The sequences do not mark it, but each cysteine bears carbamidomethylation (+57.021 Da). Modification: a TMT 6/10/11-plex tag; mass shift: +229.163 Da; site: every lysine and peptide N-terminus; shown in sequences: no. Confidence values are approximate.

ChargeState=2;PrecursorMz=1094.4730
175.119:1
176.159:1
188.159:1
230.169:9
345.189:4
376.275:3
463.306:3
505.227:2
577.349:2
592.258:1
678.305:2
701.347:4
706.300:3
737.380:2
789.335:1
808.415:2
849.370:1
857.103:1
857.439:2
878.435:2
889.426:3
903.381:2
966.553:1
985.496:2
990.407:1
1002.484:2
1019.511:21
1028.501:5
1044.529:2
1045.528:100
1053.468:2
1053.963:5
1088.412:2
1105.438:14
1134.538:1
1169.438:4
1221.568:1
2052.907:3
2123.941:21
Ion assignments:
| m/z | ion |
|---|---|
| 376.275 | y1 +K |
| 463.306 | y2 +S |
| 577.349 | y3 +N |
| 737.380 | y4 +C |
| 808.415 | y5 +A |
| 1019.511 | y7 +PN |
| 1134.538 | y8 +D |
| 1221.568 | y9 +S |
| 505.227 | b2 +DC |
| 592.258 | b3 +S |
| 706.300 | b4 +N |
| 1169.438 | b8 |
| 1002.484 | y7-NH3 |
| 789.335 | b5-CH4SO |
| 903.381 | b6-CH4SO |
| 990.407 | b7-CH4SO |
| 1105.438 | b8-CH4SO |
| 678.305 | a4 |
| 230.169 | cleaved tag |
Interpretation: DCSNM(ox)NSDPNACNSK - firm
Mods: oxidation on M5; Precursor mass error: -3.7 ppm; Backbone bonds with an ion: 11 of 14; Observed mass: 2186.931 Da

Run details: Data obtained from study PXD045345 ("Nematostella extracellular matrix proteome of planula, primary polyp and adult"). The material is from Nematostella vectensis. Proteins were cut into peptides with trypsin. Instrument = Q Exactive.